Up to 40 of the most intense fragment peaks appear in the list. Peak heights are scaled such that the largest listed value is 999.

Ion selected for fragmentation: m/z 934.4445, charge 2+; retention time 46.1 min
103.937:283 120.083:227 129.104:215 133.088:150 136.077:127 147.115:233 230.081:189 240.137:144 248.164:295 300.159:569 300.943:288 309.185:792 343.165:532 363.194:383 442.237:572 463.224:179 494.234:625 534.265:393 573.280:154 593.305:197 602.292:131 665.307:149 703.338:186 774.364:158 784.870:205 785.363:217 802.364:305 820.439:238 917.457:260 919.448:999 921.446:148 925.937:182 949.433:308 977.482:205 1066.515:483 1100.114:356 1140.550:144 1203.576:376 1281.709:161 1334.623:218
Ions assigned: y1+ (147.115) | y2+ (248.164) | y8+ (919.448) | y9+ (1066.515) | y10+ (1203.576) | y10++ (602.292) | y11+ (1334.623) | y12++ (703.338) | y13++ (784.870) | b3+ (300.159) | b4+ (463.224) | b5+ (534.265) | b6+ (665.307) | b7+ (802.364) | b8+ (949.433) | y1-H2O+ (129.104) | a8+ (921.446) | parent-NH3++ (925.937) | Imm-F (120.083) | Imm-Y (136.077)
First choice: DAIYAMHFPTSEEQTK
Confidence in the match: 99%
Monoisotopic mass: 1866.8458 Da
Bonds covered: 8 of 15
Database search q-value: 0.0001
Precursor neutral mass: 1866.874 Da

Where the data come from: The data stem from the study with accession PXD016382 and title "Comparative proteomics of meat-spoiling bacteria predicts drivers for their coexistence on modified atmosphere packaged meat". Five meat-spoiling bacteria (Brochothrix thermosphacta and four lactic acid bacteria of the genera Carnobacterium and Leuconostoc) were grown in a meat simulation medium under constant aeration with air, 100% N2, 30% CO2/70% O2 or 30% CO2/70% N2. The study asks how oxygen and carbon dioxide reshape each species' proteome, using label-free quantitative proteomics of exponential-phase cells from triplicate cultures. Proteins were proteolysed with trypsin. The fragmentation method was HCD, and the measurements were made on Q Exactive HF-X.